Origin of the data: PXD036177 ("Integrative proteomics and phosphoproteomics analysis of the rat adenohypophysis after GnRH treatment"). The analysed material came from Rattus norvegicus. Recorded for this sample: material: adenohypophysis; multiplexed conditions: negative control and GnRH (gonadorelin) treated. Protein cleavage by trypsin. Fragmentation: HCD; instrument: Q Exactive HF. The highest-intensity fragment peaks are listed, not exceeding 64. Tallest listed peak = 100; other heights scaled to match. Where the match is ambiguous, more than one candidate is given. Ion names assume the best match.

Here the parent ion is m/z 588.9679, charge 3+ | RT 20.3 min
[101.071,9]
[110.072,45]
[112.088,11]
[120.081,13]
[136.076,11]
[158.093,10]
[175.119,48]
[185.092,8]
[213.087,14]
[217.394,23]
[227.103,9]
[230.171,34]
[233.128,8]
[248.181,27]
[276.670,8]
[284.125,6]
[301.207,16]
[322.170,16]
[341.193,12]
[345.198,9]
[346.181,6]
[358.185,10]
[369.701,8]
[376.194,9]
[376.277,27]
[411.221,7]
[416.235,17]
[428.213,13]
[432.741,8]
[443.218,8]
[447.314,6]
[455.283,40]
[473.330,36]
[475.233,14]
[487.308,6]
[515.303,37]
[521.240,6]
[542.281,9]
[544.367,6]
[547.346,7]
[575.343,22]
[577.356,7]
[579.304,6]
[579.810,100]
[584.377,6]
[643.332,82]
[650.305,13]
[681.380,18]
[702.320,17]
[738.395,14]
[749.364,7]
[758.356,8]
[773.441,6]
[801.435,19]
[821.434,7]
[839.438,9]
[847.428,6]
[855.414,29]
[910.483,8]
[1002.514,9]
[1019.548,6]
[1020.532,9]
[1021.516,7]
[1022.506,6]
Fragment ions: y(1) at 175.12; y(3) at 475.23; y(5) at 643.33; y(5)^2 at 322.17; y(6) at 758.36; y(7) at 855.41; y(7)^2 at 428.21; b(1) at 301.21; b(3) at 455.28; b(5) at 681.38; b(6) at 738.40; b(7) at 839.44; b(8) at 910.48; y(1)-17 at 158.09; b(7)-18 at 821.43; int GPE at 284.13; H immonium at 110.07; R-17 immonium at 112.09; Y immonium at 136.08; intact tag at 230.17
Call: (+229.16)-APGPEGTAPDPAHYR, 99%
Theoretical neutral mass: 1763.8794 Da | Error: +1.4 ppm | Matched intensity: 42% | Backbone bonds with an ion: 10 of 14 | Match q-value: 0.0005 | Termini: one end was not made by the enzyme